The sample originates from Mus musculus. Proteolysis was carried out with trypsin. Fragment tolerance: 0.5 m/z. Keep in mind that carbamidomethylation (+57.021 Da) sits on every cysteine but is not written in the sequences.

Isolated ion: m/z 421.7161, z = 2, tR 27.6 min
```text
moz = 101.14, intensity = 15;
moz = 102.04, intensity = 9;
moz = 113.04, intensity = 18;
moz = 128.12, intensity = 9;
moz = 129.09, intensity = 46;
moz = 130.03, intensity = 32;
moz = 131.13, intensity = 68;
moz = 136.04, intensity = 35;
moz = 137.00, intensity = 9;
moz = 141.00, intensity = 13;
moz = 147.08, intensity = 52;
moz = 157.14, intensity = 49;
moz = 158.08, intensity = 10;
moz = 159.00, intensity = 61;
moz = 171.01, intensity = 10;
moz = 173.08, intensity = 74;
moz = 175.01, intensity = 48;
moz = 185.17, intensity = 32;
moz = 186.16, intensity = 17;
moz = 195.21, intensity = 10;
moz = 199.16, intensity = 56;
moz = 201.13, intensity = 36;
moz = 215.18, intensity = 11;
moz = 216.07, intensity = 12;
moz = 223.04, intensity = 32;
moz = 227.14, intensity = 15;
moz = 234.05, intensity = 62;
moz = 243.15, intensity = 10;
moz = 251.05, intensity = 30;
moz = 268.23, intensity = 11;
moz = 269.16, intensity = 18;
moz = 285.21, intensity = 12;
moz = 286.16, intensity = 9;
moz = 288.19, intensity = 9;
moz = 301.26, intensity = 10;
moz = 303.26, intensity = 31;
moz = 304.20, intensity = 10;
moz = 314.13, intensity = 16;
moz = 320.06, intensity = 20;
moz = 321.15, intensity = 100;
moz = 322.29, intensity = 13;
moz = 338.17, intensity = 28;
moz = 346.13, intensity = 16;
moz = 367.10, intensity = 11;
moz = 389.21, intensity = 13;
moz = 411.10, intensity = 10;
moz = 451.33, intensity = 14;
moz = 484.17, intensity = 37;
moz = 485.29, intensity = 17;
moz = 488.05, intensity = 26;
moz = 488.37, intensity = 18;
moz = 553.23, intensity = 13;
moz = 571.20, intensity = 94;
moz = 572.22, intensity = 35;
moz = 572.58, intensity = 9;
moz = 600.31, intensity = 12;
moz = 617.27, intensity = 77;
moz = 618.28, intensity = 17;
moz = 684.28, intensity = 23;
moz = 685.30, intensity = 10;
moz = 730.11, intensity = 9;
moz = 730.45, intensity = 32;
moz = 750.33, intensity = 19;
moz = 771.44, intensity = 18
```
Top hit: ASISYSSK (confident)
Elemental formula: C36H59N9O14; Calculated mass: 841.4181 Da; Share of listed intensity explained: 40%; Backbone bonds with an ion: 7 of 7; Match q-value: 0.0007; Source protein: Coagulation factor IX (F9, P16294); Protein's organism: Mus musculus; Measured neutral mass: 841.418 Da
Assigned peaks: 129.09 y1-H2O | 131.13 a2 | 136.04 Y immonium | 141.00 b2-H2O | 147.08 y1 | 159.00 b2 | 216.07 y2-H2O | 234.05 y2 | 321.15 y3 | 484.17 y4 | 553.23 y5-H2O | 571.20 y5 | 572.22 y5 M+1 | 684.28 y6 | 685.30 y6 M+1 | 771.44 y7